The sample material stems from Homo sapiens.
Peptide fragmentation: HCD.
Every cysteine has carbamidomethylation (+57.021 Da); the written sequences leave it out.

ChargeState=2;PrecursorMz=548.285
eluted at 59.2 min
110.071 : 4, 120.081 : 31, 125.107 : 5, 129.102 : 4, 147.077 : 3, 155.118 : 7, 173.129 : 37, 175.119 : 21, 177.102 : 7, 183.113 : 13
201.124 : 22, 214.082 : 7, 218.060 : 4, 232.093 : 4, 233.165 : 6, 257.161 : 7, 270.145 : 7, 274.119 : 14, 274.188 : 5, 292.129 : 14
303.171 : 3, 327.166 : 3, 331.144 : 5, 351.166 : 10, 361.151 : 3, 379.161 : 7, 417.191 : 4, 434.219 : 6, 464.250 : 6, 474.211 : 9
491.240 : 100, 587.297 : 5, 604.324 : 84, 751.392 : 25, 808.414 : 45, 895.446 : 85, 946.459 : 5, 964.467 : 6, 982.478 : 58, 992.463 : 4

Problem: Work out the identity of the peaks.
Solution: {"175.119": "y1", "274.188": "y2", "434.219": "y3", "491.240": "y4", "604.324": "y5", "751.392": "y6", "808.414": "y7", "895.446": "y8", "982.478": "y9", "201.124": "b2", "257.161": "y2-NH3", "417.191": "y3-NH3", "474.211": "y4-NH3", "587.297": "y5-NH3", "964.467": "y9-H2O", "183.113": "b2-H2O", "270.145": "b3-H2O", "327.166": "b4-H2O", "173.129": "a2", "214.082": "int SSG-H2O", "218.060": "int GC", "232.093": "int SSG", "274.119": "int SGF-H2O", "292.129": "int SGF", "331.144": "int IGC", "379.161": "int SSGF", "120.081": "immonium F"}

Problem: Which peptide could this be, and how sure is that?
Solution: LSSGFIGCVR (0.99)